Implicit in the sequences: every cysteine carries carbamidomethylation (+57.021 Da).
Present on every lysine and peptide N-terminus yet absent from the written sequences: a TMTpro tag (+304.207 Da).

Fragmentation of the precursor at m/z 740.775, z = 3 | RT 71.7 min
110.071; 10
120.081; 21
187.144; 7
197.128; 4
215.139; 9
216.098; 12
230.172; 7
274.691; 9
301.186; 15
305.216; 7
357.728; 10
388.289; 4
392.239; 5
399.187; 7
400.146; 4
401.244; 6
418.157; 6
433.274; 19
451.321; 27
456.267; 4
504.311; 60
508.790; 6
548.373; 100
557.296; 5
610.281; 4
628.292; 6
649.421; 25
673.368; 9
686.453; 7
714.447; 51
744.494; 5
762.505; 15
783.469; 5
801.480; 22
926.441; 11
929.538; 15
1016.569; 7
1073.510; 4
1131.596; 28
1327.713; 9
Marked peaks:
- y1 +K, 451.321
- y2 +P, 548.373
- y2(2+), 274.691
- y3 +T, 649.421
- y4 +L, 762.505
- b1 +Q, 433.274
- b2 +A, 504.311
- b4 +PL, 714.447
- b5 +S, 801.480
- b6 +Q, 929.538
- b7 +S, 1016.569
- b8 +D, 1131.596
- y4-H2O, 744.494
- b5-H2O, 783.469
- b10-H2O, 1327.713
- a4, 686.453
- int IT-CO, 187.144
- int IT-H2O, 197.128
- int IT, 215.139
- int SQ, 216.098
- int SQSD, 418.157
- int PLSQSD, 628.292
- whole tag, 305.216
Candidate sequences:
  QAPLSQSDITILTPK (near certain, 99%)
Chemical formula: C87[13C]14H172N20[15N]4O30; Calculated mass: 2219.3022 Da; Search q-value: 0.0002; Protein: Homeobox protein cut-like 1 (CUX1, P39880); Residues: 730-744

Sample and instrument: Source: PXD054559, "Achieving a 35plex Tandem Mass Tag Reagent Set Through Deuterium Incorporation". The sample comes from Homo sapiens. Cell lysis in 8 M urea/EPPS, reduction (TCEP), alkylation (iodoacetamide), chloroform-methanol precipitation, Lys-C/trypsin digestion, TMTpro/TMTproD labelling with bridge channel, pooling, Sep-Pak desalting; Orbitrap Exploris 480 / Eclipse LC-MS/MS. Sample conditions: material: cells. The peptides result from digestion with trypsin. Peptides were fragmented with HCD.